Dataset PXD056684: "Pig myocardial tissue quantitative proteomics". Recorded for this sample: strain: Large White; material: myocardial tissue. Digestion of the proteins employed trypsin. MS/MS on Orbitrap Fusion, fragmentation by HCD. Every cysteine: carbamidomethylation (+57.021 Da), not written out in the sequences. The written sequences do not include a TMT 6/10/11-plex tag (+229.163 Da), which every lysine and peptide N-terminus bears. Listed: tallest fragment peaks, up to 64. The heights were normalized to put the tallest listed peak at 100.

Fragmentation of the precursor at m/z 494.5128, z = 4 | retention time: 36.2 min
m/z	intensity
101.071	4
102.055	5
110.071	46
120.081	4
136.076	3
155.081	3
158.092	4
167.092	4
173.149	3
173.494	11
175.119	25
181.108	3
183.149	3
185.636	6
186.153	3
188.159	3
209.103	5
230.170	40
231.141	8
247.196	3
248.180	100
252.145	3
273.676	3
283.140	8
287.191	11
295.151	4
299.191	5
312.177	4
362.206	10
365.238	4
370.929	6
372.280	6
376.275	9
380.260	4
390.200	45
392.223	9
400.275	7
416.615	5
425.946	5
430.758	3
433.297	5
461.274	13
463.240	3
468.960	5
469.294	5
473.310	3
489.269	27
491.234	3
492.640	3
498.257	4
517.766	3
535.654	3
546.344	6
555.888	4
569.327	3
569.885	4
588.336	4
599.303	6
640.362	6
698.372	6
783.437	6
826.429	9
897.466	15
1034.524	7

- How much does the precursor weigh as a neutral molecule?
  1974.022 Da = 4 × (m/z − 1.00728).

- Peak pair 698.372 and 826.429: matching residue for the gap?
  Measured gap 128.057 versus residue mass 128.059: a match to glutamine (Q).

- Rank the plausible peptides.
  CVVPGQAHAQVTWHR [confident, 99%]

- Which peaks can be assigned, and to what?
  175.12: y1
312.18: y2
498.26: y3
599.30: y4
698.37: y5
826.43: y6
897.47: y7
1034.52: y8
517.77: y8 2+
463.24: y12 3+
390.20: b1
489.27: b2
588.34: b3
158.09: y1-NH3
295.15: y2-NH3
362.21: a1
461.27: a2
283.14: internal PGQ
491.23: internal PGQAH
101.07: immonium Q
110.07: immonium H
230.17: whole tag